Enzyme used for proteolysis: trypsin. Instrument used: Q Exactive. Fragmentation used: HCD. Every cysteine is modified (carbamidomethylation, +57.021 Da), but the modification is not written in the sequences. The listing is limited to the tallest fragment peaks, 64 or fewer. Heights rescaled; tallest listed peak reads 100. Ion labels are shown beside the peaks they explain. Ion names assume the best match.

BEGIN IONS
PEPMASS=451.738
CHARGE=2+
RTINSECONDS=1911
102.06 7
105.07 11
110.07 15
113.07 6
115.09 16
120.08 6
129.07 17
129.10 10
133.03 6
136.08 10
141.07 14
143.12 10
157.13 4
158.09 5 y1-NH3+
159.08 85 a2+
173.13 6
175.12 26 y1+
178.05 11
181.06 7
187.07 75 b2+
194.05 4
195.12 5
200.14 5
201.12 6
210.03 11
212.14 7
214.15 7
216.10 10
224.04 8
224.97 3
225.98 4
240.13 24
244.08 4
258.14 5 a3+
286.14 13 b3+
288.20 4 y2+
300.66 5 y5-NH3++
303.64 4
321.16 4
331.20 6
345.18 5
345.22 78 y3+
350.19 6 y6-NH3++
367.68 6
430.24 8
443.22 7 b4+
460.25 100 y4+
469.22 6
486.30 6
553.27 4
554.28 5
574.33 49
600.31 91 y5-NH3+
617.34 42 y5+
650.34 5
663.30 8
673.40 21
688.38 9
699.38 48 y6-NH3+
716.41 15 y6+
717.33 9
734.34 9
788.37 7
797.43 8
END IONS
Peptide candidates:
#1 DAVR[+0.9840]DGLR, 0.90
Modifications: citrullination on R4 | Theoretical neutral mass: 901.4617 Da | Intensity explained: 58% | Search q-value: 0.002 | Source protein: T-complex protein 1 subunit zeta (CCT6A, P40227) | Residues: 389-396